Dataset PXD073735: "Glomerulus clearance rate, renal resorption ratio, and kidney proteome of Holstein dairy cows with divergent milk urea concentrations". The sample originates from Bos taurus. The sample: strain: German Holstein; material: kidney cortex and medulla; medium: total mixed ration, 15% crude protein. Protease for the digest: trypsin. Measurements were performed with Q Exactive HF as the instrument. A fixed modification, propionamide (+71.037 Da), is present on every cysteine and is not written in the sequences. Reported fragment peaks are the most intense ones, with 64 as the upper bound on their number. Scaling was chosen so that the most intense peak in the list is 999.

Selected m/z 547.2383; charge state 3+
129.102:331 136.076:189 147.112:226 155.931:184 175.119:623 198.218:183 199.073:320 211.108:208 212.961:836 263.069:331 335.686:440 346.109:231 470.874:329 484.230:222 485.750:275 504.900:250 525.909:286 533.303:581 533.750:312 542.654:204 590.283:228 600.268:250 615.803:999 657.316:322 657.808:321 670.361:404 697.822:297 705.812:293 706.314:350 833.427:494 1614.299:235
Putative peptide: M[Oxidation]DM[Oxidation]PYHYHSSLAR
How sure: 99%
Calculated mass: 1638.6919 Da | Precursor mass error: +0.7 ppm | Bonds covered: 7 of 12 | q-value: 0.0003 | Source protein: Alpha-N-acetylgalactosaminidase (NAGA, Q58DH9) | Observed mass: 1638.693 Da | Order not fixed by the main ion series: M1-D2, P4-Y5, S9-A12
Fragment ions:
  136.076 Imm-Y
  175.119 y1
  199.073 b2-CH4SO
  263.069 b2
  335.686 y6(2+)
  346.109 b3-CH4SO
  485.750 y8(2+)
  525.909 p-CH4SO(3+)
  533.303 y5
  615.803 y10(2+)
  670.361 y6
  833.427 y7